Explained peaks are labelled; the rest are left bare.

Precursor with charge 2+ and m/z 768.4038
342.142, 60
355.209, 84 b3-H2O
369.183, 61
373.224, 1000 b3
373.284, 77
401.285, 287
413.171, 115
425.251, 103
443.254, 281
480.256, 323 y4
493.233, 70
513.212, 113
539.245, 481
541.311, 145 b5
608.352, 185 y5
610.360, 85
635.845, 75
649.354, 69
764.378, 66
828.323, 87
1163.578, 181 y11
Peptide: FPKPAGSQDKPLHN, probability 90%
PTMs: none
Molecular formula: C69H106N20O20
Calculated mass: 1534.7892 Da
Mass error: +2.5 ppm
Intensity explained: 49%
Cleavages seen: 4 of 13
Source protein: Secretogranin-3 (Cadr_000005340, A0A5N4E2H9)
Residues: 23-36
Species: Camelus dromedarius
Observed mass: 1534.793 Da
Order taken from the database: F1-K3, P4-A5, G6-D9, P11-N14

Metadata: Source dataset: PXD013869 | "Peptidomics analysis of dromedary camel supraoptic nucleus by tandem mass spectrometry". Source organism: Camelus dromedarius. Proteolytic digestion was not part of the sample preparation. Spectra were acquired on impact HD.